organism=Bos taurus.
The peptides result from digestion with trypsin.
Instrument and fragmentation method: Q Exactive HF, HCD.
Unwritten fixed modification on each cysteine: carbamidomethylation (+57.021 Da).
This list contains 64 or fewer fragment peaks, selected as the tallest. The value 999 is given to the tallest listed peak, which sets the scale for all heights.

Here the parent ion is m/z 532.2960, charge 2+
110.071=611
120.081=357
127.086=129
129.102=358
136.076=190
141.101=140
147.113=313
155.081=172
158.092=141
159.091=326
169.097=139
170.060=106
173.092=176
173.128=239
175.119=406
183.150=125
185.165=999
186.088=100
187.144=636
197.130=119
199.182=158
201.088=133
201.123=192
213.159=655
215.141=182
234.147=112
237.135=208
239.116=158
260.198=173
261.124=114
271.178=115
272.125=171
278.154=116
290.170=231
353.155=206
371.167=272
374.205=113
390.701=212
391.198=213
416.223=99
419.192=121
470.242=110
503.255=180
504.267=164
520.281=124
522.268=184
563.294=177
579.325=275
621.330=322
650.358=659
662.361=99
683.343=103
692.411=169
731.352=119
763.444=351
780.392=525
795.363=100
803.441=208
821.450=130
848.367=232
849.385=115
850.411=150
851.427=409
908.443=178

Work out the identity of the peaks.
147.113 [y1 +K], 278.154 [y2 +M], 520.281 [y4 +LE], 683.343 [y5 +Y], 780.392 [y6 +P], 390.701 [y6^2+], 851.427 [y7 +A], 213.159 [b2 +VL], 129.102 [y1-18], 261.124 [y2-17], 503.255 [y4-17], 185.165 [a2], 374.205 [internal PYL], 136.076 [immonium Y]

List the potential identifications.
* VLAPYLEMK | 0.99

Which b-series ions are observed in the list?
b2.